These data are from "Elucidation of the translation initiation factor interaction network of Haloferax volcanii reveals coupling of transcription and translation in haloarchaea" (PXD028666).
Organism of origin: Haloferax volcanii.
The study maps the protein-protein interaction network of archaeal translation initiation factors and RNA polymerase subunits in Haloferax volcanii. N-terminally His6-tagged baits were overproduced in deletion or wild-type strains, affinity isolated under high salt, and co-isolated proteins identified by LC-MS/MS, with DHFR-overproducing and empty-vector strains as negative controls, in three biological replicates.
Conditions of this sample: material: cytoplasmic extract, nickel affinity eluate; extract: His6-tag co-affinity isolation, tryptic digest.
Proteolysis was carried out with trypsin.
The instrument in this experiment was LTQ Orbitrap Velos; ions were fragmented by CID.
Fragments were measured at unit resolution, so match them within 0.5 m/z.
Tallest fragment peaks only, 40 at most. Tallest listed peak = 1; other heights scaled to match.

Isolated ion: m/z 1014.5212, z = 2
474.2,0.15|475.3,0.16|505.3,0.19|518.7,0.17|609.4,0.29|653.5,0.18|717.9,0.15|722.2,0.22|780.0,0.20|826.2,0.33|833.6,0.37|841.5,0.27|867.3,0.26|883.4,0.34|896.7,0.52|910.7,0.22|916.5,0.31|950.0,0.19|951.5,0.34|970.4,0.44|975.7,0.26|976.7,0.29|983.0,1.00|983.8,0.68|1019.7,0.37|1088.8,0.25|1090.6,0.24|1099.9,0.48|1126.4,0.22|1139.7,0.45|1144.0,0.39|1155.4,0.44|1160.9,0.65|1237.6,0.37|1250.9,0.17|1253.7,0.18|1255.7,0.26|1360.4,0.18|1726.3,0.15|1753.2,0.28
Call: LSM(ox)ITSQYLGETAKNVEK [60%]
Measured neutral mass: 2027.028 Da
Labelled peaks: [(1753.2, "b16"), (975.7, "y9"), (1088.8, "y10")]